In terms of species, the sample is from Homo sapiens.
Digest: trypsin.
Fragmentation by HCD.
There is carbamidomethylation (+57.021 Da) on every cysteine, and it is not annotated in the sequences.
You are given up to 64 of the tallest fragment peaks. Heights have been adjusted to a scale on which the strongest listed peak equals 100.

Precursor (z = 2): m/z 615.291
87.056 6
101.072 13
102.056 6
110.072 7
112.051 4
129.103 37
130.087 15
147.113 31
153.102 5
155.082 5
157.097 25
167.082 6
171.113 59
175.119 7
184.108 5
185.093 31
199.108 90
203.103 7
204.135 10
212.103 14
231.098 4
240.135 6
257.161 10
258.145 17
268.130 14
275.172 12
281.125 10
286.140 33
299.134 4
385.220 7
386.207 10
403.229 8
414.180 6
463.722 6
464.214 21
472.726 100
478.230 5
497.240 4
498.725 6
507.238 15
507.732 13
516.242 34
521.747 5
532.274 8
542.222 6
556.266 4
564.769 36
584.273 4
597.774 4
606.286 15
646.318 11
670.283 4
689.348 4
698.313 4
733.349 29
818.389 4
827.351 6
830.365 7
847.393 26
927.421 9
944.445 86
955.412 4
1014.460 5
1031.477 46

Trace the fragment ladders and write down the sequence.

The precursor appears at m/z 615.291 with charge 2+; its neutral mass is 1228.567 Da.

y ladder, read from the C-terminal end, beginning with water plus a proton (19.018):
y1 147.113: +128.095 = K
y2 275.172: +128.059 = Q
y3 403.229: +128.057 = Q
y4 532.274: +129.045 = E
y5 646.318: +114.044 = N
y6 733.349: +87.031 = S
y7 847.393: +114.044 = N
y8 944.445: +97.052 = P
y9 1031.477: +87.032 = S
Remaining mass between the last y ion and MH+: 198.10 = a gap consistent with P + T

b ladder (N-terminus first), start = proton (1.007):
b2 199.108: +198.101 = a gap consistent with P + T
b3 286.140: +87.032 = S
b5 497.240: +211.100 = a gap consistent with N + P
b6 584.273: +87.033 = S
b7 698.313: +114.040 = N
b8 827.351: +129.038 = E
b9 955.412: +128.061 = Q
Last b -> MH+ - H2O (whole peptide): 256.15 = a gap consistent with K + Q

Result: {198.101}SPNSNEQQK, incomplete where a mass is shown.

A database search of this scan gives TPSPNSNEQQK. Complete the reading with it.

TP accounts for the 198.101 gap (calc. 198.100).
Peptide mass: 1228.568 Da (calculated).

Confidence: 99%
What each peak is:
87.056 → immonium N
101.072 → immonium Q
102.056 → immonium E
129.103 → y1-H2O
130.087 → y1-NH3
147.113 → y1
157.097 → int PS-CO
167.082 → int PS-H2O
171.113 → a2
184.108 → int PN-CO
185.093 → int PS
199.108 → b2
212.103 → int PN
257.161 → y2-H2O
258.145 → a3
268.130 → b3-H2O
275.172 → y2
281.125 → int SPN-H2O
286.140 → b3
299.134 → int SPN
385.220 → y3-H2O
386.207 → y3-NH3
403.229 → y3
463.722 → y8-H2O²⁺
464.214 → y8-NH3²⁺
472.726 → y8²⁺
497.240 → b5
507.238 → y9-H2O²⁺
507.732 → y9-NH3²⁺
516.242 → y9²⁺
532.274 → y4
542.222 → int PNSNE
564.769 → y10²⁺
584.273 → b6
606.286 → prec-H2O²⁺
646.318 → y5
670.283 → int PNSNEQ
698.313 → b7
733.349 → y6
827.351 → b8
830.365 → y7-NH3
847.393 → y7
927.421 → y8-NH3
944.445 → y8
955.412 → b9
1014.460 → y9-NH3
1031.477 → y9